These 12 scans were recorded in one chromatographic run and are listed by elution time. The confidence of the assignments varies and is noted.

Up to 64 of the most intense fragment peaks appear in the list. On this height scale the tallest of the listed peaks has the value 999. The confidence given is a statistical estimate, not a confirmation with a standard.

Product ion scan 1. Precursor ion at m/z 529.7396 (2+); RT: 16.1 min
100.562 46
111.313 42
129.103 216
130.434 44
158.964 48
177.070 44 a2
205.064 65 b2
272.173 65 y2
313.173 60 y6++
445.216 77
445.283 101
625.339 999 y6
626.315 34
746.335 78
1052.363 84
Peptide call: M(ox)GGGDPAANPR
Match confidence: probable, 90%
Elemental formula: C41H67N15O16S
Precursor mass error: +3.4 ppm
Residues whose order the peaks leave open: M1-G2, G3-D5, P6-N9, P10-R11

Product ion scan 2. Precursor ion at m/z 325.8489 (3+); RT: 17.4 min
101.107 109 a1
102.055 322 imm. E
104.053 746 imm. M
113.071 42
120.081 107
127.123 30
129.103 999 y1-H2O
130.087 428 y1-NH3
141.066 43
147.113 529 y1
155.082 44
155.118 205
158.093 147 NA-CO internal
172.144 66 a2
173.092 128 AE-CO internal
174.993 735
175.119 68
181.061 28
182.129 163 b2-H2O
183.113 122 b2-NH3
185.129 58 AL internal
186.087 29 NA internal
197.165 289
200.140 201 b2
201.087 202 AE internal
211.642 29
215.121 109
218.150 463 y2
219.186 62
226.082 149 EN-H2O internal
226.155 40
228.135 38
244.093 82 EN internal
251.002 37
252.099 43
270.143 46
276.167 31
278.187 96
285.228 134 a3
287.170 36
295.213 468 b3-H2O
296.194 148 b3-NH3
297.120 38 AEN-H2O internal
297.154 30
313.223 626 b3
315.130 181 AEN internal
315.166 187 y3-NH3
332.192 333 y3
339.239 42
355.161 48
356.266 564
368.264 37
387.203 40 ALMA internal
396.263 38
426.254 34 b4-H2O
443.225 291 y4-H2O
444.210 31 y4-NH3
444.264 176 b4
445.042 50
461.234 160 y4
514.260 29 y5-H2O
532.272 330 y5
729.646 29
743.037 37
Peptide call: KALMAENAK
Match confidence: secure, 99%
Elemental formula: C41H74N12O13S
Precursor mass error: +3.0 ppm
Residues whose order the peaks leave open: K1-A2

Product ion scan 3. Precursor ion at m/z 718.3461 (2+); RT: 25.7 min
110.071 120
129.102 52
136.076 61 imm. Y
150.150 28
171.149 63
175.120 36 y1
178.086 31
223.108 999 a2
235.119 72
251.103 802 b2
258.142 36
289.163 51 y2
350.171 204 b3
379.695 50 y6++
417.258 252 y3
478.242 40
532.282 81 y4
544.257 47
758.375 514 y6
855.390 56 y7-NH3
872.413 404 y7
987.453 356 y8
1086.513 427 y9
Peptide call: SYVVDNPEDKNR
Match confidence: secure, 99%
Elemental formula: C60H94N18O23
Precursor mass error: +2.6 ppm
Residues whose order the peaks leave open: S1-Y2, P7-E8

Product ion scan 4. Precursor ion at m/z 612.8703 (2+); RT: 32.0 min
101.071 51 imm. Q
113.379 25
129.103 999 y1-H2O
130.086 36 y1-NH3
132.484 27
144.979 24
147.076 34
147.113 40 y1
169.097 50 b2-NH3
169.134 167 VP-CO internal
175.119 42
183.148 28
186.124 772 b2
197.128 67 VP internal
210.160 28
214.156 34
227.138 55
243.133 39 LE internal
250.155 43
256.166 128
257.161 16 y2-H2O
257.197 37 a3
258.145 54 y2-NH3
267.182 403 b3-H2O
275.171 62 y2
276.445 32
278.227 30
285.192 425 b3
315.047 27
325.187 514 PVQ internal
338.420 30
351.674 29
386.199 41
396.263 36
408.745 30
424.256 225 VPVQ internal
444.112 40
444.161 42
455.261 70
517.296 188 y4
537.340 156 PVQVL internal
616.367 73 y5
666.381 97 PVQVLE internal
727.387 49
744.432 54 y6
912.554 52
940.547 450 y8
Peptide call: GKVPVQVLEQK
Match confidence: secure, 99%
Elemental formula: C55H97N15O16
Precursor mass error: +1.9 ppm
Residues whose order the peaks leave open: G1-K2, P4-V5, L8-E9

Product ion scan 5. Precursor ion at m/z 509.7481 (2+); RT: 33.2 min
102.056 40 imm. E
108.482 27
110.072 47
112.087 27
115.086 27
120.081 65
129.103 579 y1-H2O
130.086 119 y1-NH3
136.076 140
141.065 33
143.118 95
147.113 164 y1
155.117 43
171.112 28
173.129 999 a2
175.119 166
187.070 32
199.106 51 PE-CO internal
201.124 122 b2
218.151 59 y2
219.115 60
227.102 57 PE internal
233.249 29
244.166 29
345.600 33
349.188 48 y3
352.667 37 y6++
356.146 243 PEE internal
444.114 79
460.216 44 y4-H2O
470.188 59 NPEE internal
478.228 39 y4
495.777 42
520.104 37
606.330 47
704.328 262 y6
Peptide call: SLNPEEMAK
Match confidence: secure, 99%
Elemental formula: C42H71N11O16S
Precursor mass error: +1.5 ppm
Residues whose order the peaks leave open: S1-L2, P4-E5

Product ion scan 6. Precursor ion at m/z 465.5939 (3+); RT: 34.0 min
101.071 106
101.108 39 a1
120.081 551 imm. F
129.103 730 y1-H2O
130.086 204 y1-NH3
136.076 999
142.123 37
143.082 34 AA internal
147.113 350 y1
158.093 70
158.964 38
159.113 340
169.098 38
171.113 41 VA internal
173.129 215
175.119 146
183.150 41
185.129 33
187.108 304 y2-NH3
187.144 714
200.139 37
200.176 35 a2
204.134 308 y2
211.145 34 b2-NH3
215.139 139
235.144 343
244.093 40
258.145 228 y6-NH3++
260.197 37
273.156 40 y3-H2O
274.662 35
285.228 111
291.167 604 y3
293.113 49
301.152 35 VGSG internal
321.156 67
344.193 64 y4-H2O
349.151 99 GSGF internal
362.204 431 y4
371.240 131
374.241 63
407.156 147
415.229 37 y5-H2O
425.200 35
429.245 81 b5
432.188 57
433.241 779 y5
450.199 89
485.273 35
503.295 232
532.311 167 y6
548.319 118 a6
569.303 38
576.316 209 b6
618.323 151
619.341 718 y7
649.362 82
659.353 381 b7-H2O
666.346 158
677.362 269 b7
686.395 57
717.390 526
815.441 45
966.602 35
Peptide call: KVGSGFTVSVAASGK
Match confidence: secure, 99%
Elemental formula: C61H103N17O20
Precursor mass error: +2.4 ppm
Residues whose order the peaks leave open: K1-G5

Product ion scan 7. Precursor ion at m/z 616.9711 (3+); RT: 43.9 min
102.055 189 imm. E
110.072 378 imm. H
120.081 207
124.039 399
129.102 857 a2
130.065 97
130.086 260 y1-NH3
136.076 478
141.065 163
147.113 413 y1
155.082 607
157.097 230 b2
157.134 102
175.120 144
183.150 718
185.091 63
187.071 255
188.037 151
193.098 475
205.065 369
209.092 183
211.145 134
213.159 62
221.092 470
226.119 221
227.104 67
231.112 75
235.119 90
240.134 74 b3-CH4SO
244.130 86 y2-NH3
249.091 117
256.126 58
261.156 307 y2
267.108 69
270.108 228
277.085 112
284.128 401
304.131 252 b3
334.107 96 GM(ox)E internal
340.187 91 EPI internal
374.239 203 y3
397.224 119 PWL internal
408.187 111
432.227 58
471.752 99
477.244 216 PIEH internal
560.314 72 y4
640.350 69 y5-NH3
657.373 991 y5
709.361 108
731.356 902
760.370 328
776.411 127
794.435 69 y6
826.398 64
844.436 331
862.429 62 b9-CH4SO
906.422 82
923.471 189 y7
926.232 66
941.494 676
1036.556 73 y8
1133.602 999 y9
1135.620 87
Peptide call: VGM(ox)EPGEPIEHPWLNK
Match confidence: secure, 99%
Elemental formula: C83H125N21O25S
Precursor mass error: +2.1 ppm
Residues whose order the peaks leave open: V1-G2, E4-E7

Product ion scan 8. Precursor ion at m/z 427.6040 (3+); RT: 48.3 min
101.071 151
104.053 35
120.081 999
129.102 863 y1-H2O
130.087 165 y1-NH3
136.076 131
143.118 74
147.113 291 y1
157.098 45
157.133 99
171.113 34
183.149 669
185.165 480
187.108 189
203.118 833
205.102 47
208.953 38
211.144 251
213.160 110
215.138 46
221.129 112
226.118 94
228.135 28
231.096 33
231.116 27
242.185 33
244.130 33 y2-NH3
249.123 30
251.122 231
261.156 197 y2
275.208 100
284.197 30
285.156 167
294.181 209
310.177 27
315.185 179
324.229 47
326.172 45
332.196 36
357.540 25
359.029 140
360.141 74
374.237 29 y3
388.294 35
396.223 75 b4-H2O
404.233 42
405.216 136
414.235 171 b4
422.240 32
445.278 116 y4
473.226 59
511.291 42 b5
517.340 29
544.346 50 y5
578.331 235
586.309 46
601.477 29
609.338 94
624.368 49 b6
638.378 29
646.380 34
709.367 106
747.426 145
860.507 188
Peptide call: DAKVPIIVAINK
Match confidence: probable, 90%
Elemental formula: C59H105N15O16
Precursor mass error: +3.0 ppm
Residues whose order the peaks leave open: D1-V4
Likely also present: VLPILTEEIKK [z=3] - b2 = 213.160, y2 = 275.208, y3 = 388.294, y5 = 646.380, y6 = 747.426, y7 = 860.507

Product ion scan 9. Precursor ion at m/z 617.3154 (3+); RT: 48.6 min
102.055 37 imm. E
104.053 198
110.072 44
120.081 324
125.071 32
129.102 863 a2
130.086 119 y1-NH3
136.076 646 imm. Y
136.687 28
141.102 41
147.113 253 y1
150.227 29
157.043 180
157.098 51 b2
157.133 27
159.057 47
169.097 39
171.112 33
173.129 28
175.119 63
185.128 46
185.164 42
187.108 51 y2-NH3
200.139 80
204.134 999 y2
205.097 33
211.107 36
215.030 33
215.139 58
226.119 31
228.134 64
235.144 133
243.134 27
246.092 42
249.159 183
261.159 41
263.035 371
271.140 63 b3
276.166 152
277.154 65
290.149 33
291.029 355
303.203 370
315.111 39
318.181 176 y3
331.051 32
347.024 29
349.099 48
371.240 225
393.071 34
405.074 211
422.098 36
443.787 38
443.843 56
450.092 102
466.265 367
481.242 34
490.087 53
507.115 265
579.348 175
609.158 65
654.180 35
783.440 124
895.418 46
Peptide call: GVNLEIYLDENGKSNGK
Match confidence: probable, 85%
Elemental formula: C79H128N22O29
Precursor mass error: +1.4 ppm
Residues whose order the peaks leave open: G1-V2, L4-S14

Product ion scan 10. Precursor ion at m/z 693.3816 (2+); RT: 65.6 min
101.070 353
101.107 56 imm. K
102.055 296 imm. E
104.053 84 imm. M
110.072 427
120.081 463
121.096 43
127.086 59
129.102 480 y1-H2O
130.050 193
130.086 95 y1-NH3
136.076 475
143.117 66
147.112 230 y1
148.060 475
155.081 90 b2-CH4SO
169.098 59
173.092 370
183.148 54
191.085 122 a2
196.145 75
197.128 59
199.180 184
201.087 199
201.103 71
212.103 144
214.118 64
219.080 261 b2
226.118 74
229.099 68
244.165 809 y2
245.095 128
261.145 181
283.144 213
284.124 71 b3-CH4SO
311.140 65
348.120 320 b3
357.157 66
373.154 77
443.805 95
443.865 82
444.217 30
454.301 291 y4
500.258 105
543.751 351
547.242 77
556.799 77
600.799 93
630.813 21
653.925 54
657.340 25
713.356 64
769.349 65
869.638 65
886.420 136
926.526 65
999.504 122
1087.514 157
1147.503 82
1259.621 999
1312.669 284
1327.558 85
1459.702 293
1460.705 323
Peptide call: M(ox)AEIGIMGIPIPK
Match confidence: probable, 90%
Elemental formula: C62H108N14O17S2
Precursor mass error: +2.0 ppm
Residues whose order the peaks leave open: M1-A2, I4-I9, P10-I11

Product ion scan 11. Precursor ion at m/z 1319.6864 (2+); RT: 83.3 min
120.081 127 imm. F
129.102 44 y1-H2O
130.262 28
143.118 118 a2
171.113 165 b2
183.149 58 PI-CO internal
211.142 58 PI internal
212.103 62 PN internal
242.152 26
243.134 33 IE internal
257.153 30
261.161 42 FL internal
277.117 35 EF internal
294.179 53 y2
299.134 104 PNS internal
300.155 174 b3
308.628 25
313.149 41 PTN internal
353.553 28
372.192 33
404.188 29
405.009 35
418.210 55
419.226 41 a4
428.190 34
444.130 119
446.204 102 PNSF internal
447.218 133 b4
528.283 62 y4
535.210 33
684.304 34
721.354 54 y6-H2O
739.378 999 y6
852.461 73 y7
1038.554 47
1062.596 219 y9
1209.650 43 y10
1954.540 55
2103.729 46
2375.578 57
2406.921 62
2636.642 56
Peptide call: GIEFLVDSPTNQQFPIIPNSFFK
Match confidence: probable, 90%
Elemental formula: C125H184N28O35
Precursor mass error: +3.9 ppm
Residues whose order the peaks leave open: G1-I2, L5-Q13, P15-I16, P18-N19, S20-F21, F22-K23

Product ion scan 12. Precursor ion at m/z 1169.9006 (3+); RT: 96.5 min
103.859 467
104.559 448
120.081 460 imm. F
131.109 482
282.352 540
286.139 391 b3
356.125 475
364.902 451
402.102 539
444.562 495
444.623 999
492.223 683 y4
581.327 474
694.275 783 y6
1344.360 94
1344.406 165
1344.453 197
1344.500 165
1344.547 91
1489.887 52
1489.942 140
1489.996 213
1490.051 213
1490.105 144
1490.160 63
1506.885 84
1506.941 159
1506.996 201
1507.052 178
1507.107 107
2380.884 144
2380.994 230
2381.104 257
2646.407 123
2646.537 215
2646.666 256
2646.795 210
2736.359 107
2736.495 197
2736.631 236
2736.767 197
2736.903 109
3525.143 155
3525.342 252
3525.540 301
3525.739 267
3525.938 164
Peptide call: DGILAASILLGFPWADC(cam)EDNGVSIVTVSDGC(cam)QK
Match confidence: uncertain, 60%

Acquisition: Recorded for this sample: material: cell pellet. Digestion of the proteins employed trypsin. Acquisition was done on Q Exactive.